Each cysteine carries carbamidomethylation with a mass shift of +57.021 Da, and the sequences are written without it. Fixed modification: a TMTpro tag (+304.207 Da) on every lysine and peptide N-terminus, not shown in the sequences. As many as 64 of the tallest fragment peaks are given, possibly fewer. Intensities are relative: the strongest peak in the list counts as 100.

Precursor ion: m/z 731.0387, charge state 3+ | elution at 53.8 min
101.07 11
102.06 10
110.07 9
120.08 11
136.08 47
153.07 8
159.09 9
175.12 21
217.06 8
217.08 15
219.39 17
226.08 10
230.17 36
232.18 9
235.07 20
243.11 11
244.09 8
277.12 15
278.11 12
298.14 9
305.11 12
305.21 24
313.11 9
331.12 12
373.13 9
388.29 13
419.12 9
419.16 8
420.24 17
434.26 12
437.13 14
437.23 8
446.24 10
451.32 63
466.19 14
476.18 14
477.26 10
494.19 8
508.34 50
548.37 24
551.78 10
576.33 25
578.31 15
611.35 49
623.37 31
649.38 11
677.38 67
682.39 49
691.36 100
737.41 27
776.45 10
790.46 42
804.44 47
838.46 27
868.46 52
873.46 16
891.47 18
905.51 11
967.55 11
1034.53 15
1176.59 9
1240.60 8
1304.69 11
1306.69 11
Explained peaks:
* 451.32 = y1
* 508.34 = y2
* 623.37 = y3
* 737.41 = y4
* 838.46 = y5
* 420.24 = b1
* 477.26 = b2
* 576.33 = b3
* 691.36 = b4
* 804.44 = b5
* 891.47 = b6
* 873.46 = b6-H2O
* 776.45 = a5
* 313.11 = internal TND-H2O
* 331.12 = internal TND
* 437.13 = internal SM(+15.99)SD
* 305.21 = tag ion
Top hit: DGVDISM(+15.99)SDITNDGK
Confidence in the match: very high
Formula: C78[13C]14H153N19[15N]4O35S | Theoretical neutral mass: 2190.0971 Da | Precursor mass error: -1.3 ppm | Share of listed intensity explained: 38% | Bonds covered: 11 of 14 | Measured neutral mass: 2190.094 Da | Order not fixed by the main ion series: M7-I10

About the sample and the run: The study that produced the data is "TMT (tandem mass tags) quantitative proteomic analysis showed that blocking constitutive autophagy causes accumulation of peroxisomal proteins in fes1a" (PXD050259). Source organism: Arabidopsis thaliana. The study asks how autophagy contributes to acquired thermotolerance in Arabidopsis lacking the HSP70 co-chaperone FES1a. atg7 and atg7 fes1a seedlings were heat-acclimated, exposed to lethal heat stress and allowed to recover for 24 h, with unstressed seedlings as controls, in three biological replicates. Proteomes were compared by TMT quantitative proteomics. Sample details: material: seedlings; medium: MS solid medium. Cleaved with trypsin. The fragmentation method was HCD, and the measurements were made on Q Exactive HF.